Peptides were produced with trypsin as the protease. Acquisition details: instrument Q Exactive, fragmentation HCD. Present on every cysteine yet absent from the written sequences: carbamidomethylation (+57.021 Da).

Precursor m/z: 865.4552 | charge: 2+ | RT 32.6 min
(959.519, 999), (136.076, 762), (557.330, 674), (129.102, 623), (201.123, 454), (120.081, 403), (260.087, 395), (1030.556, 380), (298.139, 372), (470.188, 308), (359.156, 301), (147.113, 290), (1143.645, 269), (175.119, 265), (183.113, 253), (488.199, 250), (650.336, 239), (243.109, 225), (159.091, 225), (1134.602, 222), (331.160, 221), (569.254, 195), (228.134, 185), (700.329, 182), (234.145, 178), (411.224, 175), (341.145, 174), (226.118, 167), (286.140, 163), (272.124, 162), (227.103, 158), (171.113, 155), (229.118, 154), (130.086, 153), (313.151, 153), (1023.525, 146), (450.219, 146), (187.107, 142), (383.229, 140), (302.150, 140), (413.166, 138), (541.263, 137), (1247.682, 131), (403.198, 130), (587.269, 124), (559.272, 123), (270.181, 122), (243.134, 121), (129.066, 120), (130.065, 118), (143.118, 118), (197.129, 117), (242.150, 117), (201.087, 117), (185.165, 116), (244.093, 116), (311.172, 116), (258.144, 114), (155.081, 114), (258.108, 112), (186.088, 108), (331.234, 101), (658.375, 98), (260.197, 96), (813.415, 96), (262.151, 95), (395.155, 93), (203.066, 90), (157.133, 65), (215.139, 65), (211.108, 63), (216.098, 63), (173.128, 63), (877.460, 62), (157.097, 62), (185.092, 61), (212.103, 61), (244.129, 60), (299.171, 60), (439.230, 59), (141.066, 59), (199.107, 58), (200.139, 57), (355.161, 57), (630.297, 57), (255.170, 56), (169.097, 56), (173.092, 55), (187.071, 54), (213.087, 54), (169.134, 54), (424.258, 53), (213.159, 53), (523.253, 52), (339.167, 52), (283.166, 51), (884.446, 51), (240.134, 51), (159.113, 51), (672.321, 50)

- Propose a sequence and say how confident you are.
  EVSDGVIAPGFTPEAIK
ID confidence: high

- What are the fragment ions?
  147.113 y1, 260.197 y2, 331.234 y3, 557.330 y5, 658.375 y6, 959.519 y9, 1030.556 y10, 1143.645 y11, 229.118 b2, 488.199 b5, 587.269 b6, 129.102 y1-H2O, 130.086 y1-NH3, 211.108 b2-H2O, 298.139 b3-H2O, 413.166 b4-H2O, 470.188 b5-H2O, 569.254 b6-H2O, 201.123 a2, 559.272 a6, 226.118 int(APG), 260.087 int(SDG), 270.181 int(GVI), 272.124 int(DGV), 302.150 int(PGF), 359.156 int(VSDG), 403.198 int(PGFT), 411.224 int(PEAI), 120.081 Imm-F

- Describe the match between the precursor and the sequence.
  The calculated m/z equals 865.4540; accordingly, the error equals +1.4 ppm.

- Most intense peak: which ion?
  m/z 959.519 corresponds to y9, i.e. the last 9 residues (PGFTPEAIK), charge 1+.

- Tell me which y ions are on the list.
  y1, y2, y3, y5, y6, y9, y10 and y11.